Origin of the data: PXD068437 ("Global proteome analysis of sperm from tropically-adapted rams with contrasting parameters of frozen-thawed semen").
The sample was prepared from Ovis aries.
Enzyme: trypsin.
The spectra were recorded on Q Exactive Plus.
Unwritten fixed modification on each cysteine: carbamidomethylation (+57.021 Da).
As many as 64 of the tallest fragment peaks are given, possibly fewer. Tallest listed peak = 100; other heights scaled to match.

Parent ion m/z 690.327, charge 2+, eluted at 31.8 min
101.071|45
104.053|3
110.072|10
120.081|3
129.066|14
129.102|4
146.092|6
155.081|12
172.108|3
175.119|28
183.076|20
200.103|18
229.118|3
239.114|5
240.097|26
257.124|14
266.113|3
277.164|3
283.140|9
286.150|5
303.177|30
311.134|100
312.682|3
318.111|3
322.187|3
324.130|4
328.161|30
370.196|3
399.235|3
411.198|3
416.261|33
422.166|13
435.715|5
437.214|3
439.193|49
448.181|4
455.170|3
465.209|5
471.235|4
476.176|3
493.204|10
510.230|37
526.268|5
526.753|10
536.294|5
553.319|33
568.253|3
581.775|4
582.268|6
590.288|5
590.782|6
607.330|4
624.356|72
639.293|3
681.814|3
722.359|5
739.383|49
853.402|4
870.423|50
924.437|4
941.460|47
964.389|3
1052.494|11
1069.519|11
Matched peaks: imm. Q 101.071, imm. M 104.053, imm. H 110.072, a2 155.081, int(AQ-CO) 172.108, y1 175.119, b2 183.076, int(AQ) 200.103, int(QQ) 257.124, a3 283.140, y2-NH3 286.150, y2 303.177, b3 311.134, int(AMD) 318.111, int(AHL) 322.187, int(DAH) 324.130, int(AQQ) 328.161, y6++ 370.196, y3-NH3 399.235, a4 411.198, y3 416.261, b4-NH3 422.166, y7++ 435.715, int(DAHL) 437.214, b4 439.193, int(MDAH) 455.170, y8++ 471.235, b5-NH3 493.204, b5 510.230, y9-NH3++ 526.753, y4-NH3 536.294, y4 553.319, y10-H2O++ 590.288, y10-NH3++ 590.782, y5-NH3 607.330, y5 624.356, p-NH3++ 681.814, y6-NH3 722.359, y6 739.383, y7-NH3 853.402, y7 870.423, y8-NH3 924.437, y8 941.460, b9 964.389, y9-NH3 1052.494, y9 1069.519
Proposed peptide: (-17.03)-QAQQAMDAHLQR [near certain, 99%]
Formula: C56H90N20O19S | Share of listed intensity explained: 89% | Bond coverage: 10 of 11 | Residues the ladder does not order: Q1-A2